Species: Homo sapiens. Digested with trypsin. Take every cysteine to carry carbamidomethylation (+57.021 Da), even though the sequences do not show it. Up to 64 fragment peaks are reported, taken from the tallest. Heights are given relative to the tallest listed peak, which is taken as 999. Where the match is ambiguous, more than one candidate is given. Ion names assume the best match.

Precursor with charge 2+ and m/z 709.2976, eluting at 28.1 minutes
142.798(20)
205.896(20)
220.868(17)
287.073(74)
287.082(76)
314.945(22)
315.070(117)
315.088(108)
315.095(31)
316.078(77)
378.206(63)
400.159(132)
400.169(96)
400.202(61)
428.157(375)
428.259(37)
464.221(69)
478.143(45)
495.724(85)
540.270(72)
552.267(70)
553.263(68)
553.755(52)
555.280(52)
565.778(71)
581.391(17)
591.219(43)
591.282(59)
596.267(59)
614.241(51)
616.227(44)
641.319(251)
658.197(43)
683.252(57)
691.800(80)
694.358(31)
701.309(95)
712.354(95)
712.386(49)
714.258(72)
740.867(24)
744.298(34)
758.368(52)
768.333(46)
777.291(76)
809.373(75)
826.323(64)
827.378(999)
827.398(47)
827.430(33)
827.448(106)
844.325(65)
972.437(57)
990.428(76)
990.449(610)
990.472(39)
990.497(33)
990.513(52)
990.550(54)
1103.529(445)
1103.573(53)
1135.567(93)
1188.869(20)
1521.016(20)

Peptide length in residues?
Its length is 11 residues.

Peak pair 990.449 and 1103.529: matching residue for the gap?
The gap comes to 113.080. The residue that fits is leucine or isoleucine (L/I), residue mass 113.084.

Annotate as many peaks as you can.
540.270 y4
641.319 y5 +T
712.354 y6 +A
827.378 y7 +D
990.449 y8 +Y
495.724 y8²⁺
1103.529 y9 +L
552.267 y9²⁺
315.070 b2 +Y[Phospho]A
428.157 b3 +L
591.219 b4 +Y
777.291 b6 +DA
809.373 y7-H2O
972.437 y8-H2O
287.082 a2
400.159 a3

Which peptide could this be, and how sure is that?
Y[Phospho]ALYDATYETK [secure]

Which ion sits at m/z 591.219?
The signal at m/z 591.219 corresponds to b4, namely the first 4 residues (YALY), charge 1+.